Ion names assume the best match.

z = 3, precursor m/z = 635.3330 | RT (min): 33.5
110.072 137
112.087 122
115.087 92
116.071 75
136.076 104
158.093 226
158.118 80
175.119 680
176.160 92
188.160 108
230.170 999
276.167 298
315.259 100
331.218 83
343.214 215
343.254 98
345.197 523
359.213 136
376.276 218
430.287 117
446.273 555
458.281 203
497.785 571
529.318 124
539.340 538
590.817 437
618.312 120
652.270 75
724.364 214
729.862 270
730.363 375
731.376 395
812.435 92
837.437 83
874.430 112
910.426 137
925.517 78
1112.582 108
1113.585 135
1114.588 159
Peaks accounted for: 175.119 y(1); 446.273 y(4); 724.364 y(6); 910.426 y(8); 359.213 b(1); 497.785 b(4) 2+; 590.817 b(6) 2+; 729.862 b(8) 2+; 158.093 y(1)-NH3; 331.218 a(1); 112.087 Imm-R-NH3; 136.076 Imm-Y; 230.170 cleaved tag; 730.363 b(8) 2+ 13C
Peptide: (+229.16)-EK(+229.16)YN(+0.98)ADYDLSAR
Confidence: moderate, 70%
Next best: other (very low, 30%)

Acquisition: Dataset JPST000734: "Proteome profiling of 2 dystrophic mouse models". organism=Mus musculus. Experimental condition: strain: C57BL/6 background; material: tibialis anterior muscle; health: mixed: healthy and Duchenne muscular dystrophy models; time: 16 weeks of age; multiplexed genotypes: wild type, mdx, mdx52 (3 mice each); fraction: IEF fraction 28. Enzyme: trypsin. Data were collected with HCD fragmentation on Q Exactive.